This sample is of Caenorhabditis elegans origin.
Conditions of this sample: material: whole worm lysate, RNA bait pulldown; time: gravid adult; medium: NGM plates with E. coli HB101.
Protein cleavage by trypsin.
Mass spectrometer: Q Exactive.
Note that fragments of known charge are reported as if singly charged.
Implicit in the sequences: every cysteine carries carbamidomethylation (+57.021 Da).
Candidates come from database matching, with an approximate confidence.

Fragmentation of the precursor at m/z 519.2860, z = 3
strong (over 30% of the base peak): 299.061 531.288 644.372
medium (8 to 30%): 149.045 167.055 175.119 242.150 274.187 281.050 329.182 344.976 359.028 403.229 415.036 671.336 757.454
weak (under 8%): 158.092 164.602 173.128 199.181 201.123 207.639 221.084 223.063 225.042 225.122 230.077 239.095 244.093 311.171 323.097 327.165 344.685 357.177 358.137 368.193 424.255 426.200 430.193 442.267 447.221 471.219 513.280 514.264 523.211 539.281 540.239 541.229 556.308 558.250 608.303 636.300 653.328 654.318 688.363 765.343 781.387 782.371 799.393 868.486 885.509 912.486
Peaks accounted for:
- 175.119: y(1)
- 274.187: y(2)
- 403.229: y(3)
- 531.288: y(4)
- 644.372: y(5)
- 757.454: y(6)
- 885.509: y(7)
- 242.150: b(2)
- 329.182: b(3)
- 442.267: b(4)
- 556.308: b(5)
- 671.336: b(6)
- 799.393: b(7)
- 912.486: b(8)
- 158.092: y(1)-NH3
- 514.264: y(4)-NH3
- 868.486: y(7)-NH3
- 225.122: b(2)-NH3
- 311.171: b(3)-H2O
- 424.255: b(4)-H2O
- 539.281: b(5)-NH3
- 653.328: b(6)-H2O
- 781.387: b(7)-H2O
- 782.371: b(7)-NH3
- 513.280: precursor-H2O(3+)
- 173.128: int SL-CO
- 201.123: int SL
- 230.077: int ND
- 244.093: int DQ
- 357.177: int DQL
- 358.137: int NDQ
- 430.193: int SLND
- 471.219: int LNDQ
Leading candidate: IQSLNDQLIQEVR
Probability correct: 0.99
Not ruled out: none found
Calculated mass: 1554.8366 Da
Mass error: -0.3 ppm
Share of listed intensity explained: 54%
Bond coverage: 11 of 12
Species: Caenorhabditis elegans
Order not fixed by the main ion series: I1-Q2